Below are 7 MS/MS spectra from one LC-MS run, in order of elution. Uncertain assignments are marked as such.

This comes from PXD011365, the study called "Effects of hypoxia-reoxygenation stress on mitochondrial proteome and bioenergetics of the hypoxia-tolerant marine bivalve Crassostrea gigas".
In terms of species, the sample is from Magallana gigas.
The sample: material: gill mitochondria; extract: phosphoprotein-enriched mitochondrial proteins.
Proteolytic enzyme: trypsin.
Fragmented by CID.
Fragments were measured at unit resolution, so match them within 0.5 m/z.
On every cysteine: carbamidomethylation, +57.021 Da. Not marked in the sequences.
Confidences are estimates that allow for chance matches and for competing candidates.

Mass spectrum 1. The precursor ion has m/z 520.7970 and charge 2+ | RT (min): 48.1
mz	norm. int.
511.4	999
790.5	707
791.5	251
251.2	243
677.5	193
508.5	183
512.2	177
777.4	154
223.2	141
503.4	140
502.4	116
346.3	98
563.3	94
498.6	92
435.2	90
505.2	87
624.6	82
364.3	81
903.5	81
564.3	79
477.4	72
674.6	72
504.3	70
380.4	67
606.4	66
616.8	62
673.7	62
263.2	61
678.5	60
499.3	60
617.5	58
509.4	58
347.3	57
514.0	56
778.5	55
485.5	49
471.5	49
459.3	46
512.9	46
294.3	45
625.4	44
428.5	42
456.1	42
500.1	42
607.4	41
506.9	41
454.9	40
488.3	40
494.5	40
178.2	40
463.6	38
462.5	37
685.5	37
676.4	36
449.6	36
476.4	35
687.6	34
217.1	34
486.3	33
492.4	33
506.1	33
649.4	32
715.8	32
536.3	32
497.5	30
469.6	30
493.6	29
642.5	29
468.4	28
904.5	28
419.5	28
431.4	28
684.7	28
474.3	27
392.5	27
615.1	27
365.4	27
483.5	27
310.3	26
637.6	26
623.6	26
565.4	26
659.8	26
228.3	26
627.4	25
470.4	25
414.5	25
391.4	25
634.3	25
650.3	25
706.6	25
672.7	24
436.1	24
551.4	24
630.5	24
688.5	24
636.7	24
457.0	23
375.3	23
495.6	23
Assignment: HIIIEPYR
Confidence: confident, 98%
Other possibilities: n/a
Elemental formula: C49H77N13O12; Intensity explained: 46%; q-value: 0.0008; Protein match: Transmembrane protein 11 (CGI_10005035, K1PX08)
Labelled peaks: 435.2 = y3, 677.5 = y5, 790.5 = y6, 903.5 = y7, 251.2 = b2, 364.3 = b3, 477.4 = b4, 606.4 = b5, 346.3 = b3-H2O, 459.3 = b4-H2O, 685.5 = b6-H2O, 223.2 = a2, 511.4 = p-H2O²⁺, 365.4 = b3+i, 436.1 = y3+i, 678.5 = y5+i, 791.5 = y6+i, 904.5 = y7+i

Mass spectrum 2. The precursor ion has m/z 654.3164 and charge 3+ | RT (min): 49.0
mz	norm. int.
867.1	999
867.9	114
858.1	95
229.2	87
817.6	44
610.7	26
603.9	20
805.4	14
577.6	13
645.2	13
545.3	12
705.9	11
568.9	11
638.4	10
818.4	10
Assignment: EGHQVPGGENQDEQKVPL
Confidence: possible, 60%
Other possibilities: n/a
Labelled peaks: 229.2 = y2, 817.6 = b15²⁺, 867.1 = b16²⁺, 610.7 = b17³⁺, 858.1 = b16-H2O²⁺

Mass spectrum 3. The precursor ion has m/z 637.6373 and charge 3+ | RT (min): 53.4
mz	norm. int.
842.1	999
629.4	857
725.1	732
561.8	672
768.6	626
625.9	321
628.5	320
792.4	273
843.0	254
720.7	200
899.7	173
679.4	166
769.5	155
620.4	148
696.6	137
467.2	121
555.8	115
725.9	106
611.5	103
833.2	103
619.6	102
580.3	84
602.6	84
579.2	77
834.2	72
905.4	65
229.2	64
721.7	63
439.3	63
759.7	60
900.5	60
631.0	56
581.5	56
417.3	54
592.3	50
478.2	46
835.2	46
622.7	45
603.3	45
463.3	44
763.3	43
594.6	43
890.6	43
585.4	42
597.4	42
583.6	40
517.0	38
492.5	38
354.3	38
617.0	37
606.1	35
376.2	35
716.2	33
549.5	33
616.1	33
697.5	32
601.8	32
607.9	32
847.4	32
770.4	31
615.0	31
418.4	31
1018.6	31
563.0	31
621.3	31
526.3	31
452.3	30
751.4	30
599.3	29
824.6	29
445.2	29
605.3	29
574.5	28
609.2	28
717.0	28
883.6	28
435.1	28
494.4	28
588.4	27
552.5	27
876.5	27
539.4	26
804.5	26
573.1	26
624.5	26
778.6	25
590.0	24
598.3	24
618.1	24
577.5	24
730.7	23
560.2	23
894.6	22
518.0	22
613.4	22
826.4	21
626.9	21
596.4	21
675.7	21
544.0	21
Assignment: LDFSGDDQTVHVAGGQHK
Confidence: confident, 99%
Other possibilities: n/a
Elemental formula: C81H123N25O29; Intensity explained: 43%; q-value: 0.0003
Labelled peaks: 526.3 = y5, 597.4 = y6, 467.2 = y9²⁺, 725.1 = y14²⁺, 768.6 = y15²⁺, 842.1 = y16²⁺, 561.8 = y16³⁺, 899.7 = y17²⁺, 229.2 = b2, 376.2 = b3, 463.3 = b4, 580.3 = y6-NH3, 679.4 = y7-NH3, 555.8 = y16-H2O³⁺, 696.6 = y13²⁺ or y7, 833.2 = y16-H2O²⁺ or y8

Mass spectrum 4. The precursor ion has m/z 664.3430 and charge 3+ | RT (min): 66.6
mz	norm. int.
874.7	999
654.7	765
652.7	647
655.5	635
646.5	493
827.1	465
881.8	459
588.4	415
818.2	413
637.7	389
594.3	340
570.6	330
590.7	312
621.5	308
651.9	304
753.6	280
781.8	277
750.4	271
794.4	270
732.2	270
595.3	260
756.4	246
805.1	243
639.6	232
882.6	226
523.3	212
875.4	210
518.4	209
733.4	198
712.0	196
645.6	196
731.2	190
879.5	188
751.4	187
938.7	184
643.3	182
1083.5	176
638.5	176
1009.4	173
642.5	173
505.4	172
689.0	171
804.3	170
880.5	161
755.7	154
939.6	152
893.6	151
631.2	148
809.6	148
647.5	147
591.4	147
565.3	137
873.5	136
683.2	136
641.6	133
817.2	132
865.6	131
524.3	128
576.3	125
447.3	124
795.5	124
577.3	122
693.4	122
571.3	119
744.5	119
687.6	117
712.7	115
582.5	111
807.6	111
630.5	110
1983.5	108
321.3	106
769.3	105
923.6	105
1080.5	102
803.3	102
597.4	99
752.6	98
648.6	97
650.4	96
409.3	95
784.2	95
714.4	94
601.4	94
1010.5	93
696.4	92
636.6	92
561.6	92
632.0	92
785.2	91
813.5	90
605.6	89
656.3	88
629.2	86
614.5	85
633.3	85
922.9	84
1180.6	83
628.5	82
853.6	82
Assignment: EVKEEVIEAAVTKEDSSK
Confidence: confident, 99%
Other possibilities: n/a
Elemental formula: C84H143N21O34; Intensity explained: 25%; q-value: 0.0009
Labelled peaks: 321.3 = y3, 565.3 = y5, 693.4 = y6, 794.4 = y7, 893.6 = y8, 447.3 = y8²⁺, 518.4 = y10²⁺, 639.6 = y12²⁺, 689.0 = y13²⁺, 753.6 = y14²⁺, 818.2 = y15²⁺, 881.8 = y16²⁺, 588.4 = y16³⁺, 621.5 = y17³⁺, 714.4 = b6, 879.5 = b16²⁺, 875.4 = y8-H2O, 696.4 = b6-H2O, 505.4 = b9-H2O²⁺, 1080.5 = b10-H2O, 827.1 = b15-H2O²⁺, 795.5 = y7+i

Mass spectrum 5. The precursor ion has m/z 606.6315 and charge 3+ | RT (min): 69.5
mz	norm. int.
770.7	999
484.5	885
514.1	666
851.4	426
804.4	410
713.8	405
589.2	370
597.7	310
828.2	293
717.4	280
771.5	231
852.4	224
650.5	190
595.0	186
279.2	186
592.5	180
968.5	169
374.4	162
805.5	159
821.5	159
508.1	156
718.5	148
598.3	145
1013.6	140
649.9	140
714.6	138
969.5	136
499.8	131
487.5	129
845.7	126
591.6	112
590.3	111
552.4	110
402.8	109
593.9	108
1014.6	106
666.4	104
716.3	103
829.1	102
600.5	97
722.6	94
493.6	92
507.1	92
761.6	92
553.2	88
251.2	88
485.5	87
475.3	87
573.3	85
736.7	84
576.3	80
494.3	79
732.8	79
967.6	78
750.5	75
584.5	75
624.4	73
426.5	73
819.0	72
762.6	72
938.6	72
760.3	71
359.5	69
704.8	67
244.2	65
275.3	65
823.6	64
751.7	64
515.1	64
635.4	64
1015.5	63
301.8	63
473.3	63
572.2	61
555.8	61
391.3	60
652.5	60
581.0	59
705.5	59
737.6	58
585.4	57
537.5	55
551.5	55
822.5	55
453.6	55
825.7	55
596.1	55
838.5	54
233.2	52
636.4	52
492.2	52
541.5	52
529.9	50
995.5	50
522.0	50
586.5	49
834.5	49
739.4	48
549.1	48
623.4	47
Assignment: YDIKDTDYSDDLVKK
Confidence: confident, 99%
Other possibilities: n/a
Elemental formula: C80H124N18O30; Intensity explained: 48%; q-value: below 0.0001
Labelled peaks: 275.3 = y2, 374.4 = y3, 487.5 = y4, 717.4 = y6, 804.4 = y7, 402.8 = y7²⁺, 967.6 = y8, 484.5 = y8²⁺, 592.5 = y10²⁺, 649.9 = y11²⁺, 713.8 = y12²⁺, 770.7 = y13²⁺, 514.1 = y13³⁺, 828.2 = y14²⁺, 279.2 = b2, 635.4 = b5, 851.4 = b7, 666.4 = b11²⁺, 251.2 = a2, 508.1 = b8²⁺ or y13-H2O³⁺, 718.5 = y6+i, 805.5 = y7+i, 852.4 = b7+i

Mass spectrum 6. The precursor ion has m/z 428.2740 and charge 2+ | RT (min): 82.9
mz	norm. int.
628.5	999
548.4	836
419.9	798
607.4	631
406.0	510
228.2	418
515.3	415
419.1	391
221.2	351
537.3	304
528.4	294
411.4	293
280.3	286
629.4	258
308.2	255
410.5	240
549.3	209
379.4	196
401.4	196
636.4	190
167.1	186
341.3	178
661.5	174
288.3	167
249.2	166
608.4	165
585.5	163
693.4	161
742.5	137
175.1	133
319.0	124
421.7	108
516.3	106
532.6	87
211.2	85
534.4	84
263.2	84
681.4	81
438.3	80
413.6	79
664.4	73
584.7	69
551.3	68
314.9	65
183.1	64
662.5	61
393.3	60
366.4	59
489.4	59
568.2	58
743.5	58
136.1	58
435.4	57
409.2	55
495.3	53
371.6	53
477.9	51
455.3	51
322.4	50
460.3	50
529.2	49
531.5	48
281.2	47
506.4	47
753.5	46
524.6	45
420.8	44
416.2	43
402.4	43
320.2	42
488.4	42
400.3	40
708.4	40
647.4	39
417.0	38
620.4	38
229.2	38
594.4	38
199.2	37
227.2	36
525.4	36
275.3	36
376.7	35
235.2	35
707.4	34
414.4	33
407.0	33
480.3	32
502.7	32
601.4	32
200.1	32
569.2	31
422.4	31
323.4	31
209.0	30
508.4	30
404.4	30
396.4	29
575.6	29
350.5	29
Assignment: LNLNLLR
Confidence: confident, 98%
Other possibilities: n/a
Elemental formula: C38H70N12O10; Intensity explained: 29%; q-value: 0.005
Labelled peaks: 175.1 = y1, 288.3 = y2, 401.4 = y3, 515.3 = y4, 628.5 = y5, 742.5 = y6, 228.2 = b2, 341.3 = b3, 455.3 = b4, 681.4 = b6, 211.2 = b2-NH3, 438.3 = b4-NH3, 664.4 = b6-NH3, 419.1 = p-H2O²⁺, 402.4 = y3+i, 516.3 = y4+i, 629.4 = y5+i, 743.5 = y6+i

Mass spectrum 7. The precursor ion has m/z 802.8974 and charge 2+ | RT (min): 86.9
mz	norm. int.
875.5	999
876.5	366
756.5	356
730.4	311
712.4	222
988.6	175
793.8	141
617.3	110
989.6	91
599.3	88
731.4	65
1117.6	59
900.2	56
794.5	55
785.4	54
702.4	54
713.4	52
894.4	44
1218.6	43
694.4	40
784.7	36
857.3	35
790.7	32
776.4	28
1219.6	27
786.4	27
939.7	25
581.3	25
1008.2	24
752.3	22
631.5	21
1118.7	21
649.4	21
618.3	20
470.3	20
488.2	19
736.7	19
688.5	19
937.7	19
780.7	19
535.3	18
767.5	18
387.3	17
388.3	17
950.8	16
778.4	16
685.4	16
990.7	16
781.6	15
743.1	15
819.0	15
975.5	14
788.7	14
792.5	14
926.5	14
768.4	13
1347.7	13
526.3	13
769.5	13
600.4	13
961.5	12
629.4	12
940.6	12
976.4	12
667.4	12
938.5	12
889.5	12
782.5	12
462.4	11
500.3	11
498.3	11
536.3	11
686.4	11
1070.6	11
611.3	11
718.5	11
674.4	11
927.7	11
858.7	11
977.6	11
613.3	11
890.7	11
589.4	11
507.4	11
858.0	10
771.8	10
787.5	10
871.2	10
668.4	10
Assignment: TGVETEIPENFGGVR
Confidence: confident, 99%
Other possibilities: n/a
Elemental formula: C69H109N19O25; Intensity explained: 65%; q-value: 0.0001; Protein match: Echinoderm microtubule-associated protein-like 1 (CGI_10005339, K1PWP8)
Labelled peaks: 649.4 = y6, 875.5 = y8, 988.6 = y9, 1117.6 = y10, 1218.6 = y11, 752.3 = y14²⁺, 617.3 = b6, 730.4 = b7, 631.5 = y6-H2O, 599.3 = b6-H2O, 712.4 = b7-H2O, 702.4 = a7, 793.8 = p-H2O²⁺, 600.4 = b6-H2O+i, 618.3 = b6+i, 713.4 = b7-H2O+i, 731.4 = b7+i, 876.5 = y8+i, 989.6 = y9+i, 1118.7 = y10+i, 1219.6 = y11+i